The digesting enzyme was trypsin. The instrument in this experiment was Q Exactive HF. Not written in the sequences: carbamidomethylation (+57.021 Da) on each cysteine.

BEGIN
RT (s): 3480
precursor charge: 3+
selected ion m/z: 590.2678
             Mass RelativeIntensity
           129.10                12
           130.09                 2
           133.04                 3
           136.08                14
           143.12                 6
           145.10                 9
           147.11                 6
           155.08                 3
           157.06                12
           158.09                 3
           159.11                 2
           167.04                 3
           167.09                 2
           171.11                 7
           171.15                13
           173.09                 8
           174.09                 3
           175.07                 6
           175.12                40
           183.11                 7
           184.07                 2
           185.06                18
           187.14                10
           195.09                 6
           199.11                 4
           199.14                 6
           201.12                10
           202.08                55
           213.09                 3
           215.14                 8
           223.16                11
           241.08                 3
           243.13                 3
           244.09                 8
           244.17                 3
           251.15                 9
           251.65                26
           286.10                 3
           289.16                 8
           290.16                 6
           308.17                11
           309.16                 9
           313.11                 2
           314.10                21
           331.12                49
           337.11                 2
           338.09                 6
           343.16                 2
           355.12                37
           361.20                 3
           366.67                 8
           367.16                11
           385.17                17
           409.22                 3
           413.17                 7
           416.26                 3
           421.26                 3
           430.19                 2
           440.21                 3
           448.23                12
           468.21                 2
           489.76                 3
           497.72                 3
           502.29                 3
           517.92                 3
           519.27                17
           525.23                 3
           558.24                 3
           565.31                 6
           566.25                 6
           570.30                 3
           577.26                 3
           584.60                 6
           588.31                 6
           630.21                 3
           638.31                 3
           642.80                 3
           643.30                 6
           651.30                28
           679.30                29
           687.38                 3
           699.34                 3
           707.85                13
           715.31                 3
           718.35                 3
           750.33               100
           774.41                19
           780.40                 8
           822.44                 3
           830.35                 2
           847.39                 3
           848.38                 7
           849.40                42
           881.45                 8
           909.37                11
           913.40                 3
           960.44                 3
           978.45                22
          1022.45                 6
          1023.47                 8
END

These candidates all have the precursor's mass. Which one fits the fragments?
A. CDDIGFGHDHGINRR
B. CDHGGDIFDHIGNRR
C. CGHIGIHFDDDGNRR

Candidate C. b and y ion matches: 1 for A, 3 for B and 12 for C.

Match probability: 0.99
Ion assignments:
175.12: y1
502.29: y4
251.65: y4^2
309.16: y5^2
366.67: y6^2
497.72: y8^2
566.25: y9^2
651.30: y11^2
707.85: y12^2
517.92: y13^3
355.12: b3
468.21: b4
638.31: b6
158.09: y1-NH3
243.13: y4-NH3^2
715.31: y6-NH3
699.34: y12-NH3^2
337.11: b3-H2O
133.04: a1
440.21: a4
584.60: p-NH3^3
308.17: internal-GHI
421.26: internal-HIGI